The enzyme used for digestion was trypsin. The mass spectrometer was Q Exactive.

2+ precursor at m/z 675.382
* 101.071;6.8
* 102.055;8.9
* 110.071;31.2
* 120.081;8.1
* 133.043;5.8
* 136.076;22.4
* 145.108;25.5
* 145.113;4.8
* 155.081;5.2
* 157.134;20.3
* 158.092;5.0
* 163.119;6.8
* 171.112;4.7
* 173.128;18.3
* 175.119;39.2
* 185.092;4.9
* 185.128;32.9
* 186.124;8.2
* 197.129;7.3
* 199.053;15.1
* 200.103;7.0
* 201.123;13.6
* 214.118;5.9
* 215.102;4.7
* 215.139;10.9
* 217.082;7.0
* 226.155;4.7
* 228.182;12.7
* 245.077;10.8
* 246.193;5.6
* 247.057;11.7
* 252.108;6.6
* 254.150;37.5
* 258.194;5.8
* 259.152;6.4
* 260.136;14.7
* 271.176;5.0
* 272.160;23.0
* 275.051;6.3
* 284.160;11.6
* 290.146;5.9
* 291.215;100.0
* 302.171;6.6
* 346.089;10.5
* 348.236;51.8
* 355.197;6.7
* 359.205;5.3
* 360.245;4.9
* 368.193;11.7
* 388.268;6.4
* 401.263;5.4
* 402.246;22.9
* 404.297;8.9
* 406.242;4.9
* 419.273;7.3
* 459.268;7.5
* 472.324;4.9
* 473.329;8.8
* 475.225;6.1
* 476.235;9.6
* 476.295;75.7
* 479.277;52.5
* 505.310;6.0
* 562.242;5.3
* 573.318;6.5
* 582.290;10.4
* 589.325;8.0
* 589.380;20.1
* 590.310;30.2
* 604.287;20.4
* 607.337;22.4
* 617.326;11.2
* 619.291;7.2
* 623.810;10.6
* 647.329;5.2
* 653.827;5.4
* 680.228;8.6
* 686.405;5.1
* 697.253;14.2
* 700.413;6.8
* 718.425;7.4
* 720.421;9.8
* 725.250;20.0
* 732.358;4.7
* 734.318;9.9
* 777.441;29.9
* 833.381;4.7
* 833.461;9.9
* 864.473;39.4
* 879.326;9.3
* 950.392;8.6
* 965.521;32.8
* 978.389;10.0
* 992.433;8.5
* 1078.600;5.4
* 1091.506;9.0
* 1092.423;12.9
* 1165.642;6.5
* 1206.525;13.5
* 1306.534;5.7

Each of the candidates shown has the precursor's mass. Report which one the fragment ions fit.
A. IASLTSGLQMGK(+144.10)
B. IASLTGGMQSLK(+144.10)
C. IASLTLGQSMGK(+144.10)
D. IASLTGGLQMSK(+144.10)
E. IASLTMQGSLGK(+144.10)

IASLTSGLQMGK(+144.10), choice A. Matching b and y ions: 13 for A, 8 for B, 9 for C, 7 for D and 9 for E.

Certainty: secure
Matched peaks:
101.071  imm Q
145.108  tag ion
157.134  a2
185.128  b2
254.150  b3-H2O
272.160  b3
284.160  internal-SLT-H2O
291.215  y1
302.171  internal-SLT
348.236  y2
479.277  y3
573.318  b6
589.325  y4-H2O
590.310  y4-NH3
607.337  y4
720.421  y5
777.441  y6
864.473  y7
965.521  y8
1078.600  y9
1165.642  y10